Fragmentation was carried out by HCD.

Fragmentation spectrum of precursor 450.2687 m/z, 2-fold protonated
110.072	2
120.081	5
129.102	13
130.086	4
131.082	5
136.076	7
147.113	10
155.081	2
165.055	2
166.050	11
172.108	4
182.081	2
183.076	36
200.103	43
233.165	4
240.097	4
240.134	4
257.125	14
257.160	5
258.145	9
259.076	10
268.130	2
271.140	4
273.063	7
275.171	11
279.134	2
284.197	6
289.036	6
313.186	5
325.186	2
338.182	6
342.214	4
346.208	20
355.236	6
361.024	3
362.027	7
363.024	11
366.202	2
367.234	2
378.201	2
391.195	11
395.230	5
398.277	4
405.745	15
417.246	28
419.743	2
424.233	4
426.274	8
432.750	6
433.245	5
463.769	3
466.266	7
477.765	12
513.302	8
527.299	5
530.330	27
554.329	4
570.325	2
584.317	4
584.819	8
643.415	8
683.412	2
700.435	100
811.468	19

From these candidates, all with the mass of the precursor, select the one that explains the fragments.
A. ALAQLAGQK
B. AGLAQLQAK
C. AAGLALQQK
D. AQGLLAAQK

D. Matched ions (b and y): 2 for A, 4 for B, 5 for C and 10 for D.

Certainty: 0.99
Fragment ions:
- 129.102: y1-H2O
- 130.086: y1-NH3
- 147.113: y1
- 172.108: a2
- 183.076: b2-NH3
- 200.103: b2
- 240.097: b3-NH3
- 257.125: b3
- 257.160: y2-H2O
- 258.145: y2-NH3
- 271.140: internal AAQ
- 275.171: y2
- 284.197: internal GLL
- 346.208: y3
- 355.236: internal GLLA
- 417.246: y4
- 466.266: b5-NH3
- 513.302: y5-NH3
- 530.330: y5
- 554.329: b6
- 643.415: y6
- 683.412: y7-NH3
- 700.435: y7
- 811.468: y8-NH3